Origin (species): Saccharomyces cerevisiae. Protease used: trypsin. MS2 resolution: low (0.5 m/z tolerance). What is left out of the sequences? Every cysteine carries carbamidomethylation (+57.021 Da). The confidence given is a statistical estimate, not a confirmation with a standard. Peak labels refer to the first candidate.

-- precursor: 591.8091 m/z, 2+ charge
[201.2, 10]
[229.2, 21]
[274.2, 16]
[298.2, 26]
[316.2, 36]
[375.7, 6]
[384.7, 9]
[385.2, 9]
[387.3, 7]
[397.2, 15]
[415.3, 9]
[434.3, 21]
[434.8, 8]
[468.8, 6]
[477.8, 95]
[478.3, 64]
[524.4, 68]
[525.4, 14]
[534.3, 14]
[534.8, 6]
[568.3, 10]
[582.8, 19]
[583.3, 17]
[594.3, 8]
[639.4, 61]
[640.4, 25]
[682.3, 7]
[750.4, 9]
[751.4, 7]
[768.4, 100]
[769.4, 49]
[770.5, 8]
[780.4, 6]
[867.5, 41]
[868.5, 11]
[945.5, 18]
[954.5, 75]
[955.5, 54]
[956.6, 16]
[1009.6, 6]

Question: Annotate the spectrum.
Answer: 274.2 = y2 +VR | 524.4 = y4 +HL | 639.4 = y5 +D | 768.4 = y6 +E | 384.7 = y6^2 | 867.5 = y7 +V | 434.3 = y7^2 | 954.5 = y8 +S | 477.8 = y8^2 | 534.3 = y9^2 +I | 229.2 = b2 +DI | 316.2 = b3 +S | 415.3 = b4 +V | 750.4 = y6-18 | 375.7 = y6-18^2 | 468.8 = y8-18^2 | 298.2 = b3-18 | 397.2 = b4-18 | 201.2 = a2 | 582.8 = precursor-18^2 | 525.4 = y4+i | 640.4 = y5+i | 769.4 = y6+i | 868.5 = y7+i | 955.5 = y8+i

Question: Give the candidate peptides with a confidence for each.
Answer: DISVEDHLVR, probability 99%

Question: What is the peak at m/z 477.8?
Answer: m/z 477.8: y8^2, the last 8 residues (SVEDHLVR), charge 2+.

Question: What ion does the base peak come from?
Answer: The ion y6 accounts for m/z 768.4: the last 6 residues (EDHLVR), charge 1+.

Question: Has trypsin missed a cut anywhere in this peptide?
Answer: Missed sites: 0.